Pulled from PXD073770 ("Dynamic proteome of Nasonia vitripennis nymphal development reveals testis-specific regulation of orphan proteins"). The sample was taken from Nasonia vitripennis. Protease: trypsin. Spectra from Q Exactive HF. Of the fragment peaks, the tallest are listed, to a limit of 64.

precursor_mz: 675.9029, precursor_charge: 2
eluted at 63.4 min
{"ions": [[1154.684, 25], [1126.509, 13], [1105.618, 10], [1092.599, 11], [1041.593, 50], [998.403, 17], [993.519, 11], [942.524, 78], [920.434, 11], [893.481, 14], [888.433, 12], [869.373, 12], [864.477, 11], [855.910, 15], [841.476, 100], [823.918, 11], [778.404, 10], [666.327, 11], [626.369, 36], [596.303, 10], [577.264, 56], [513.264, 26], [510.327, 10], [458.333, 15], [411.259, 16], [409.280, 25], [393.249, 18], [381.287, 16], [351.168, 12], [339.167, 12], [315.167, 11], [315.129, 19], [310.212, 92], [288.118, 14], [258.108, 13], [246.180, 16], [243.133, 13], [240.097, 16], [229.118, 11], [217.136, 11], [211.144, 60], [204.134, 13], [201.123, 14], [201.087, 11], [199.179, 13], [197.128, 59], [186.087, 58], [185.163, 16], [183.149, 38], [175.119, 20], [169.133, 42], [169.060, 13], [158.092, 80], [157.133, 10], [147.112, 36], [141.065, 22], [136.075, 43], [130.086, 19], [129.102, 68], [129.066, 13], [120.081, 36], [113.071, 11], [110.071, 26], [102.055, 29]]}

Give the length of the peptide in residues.
Number of residues: 13.

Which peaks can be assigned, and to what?
841.476 → y8
310.212 → b3
942.524 → y9
129.102 → y1-H2O
197.128 → b2
1041.593 → y10
169.133 → a2
626.369 → y12^2
147.112 → y1
1154.684 → y11
409.280 → b4
130.086 → y1-NH3
411.259 → int(PLVT)
381.287 → a4
246.180 → y2
458.333 → y4
1105.618 → b11
510.327 → b5
596.303 → int(PNGDVL)

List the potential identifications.
VPLVTPNGDVLVK - confident
Looks chimeric with: NAESAIEALKEYEPEM(ox)GK/3 at m/z 675.65, with b2 186.087, y2 204.134, b3 315.129, y3 351.168, y5 577.264, y7 869.373, y9 1126.509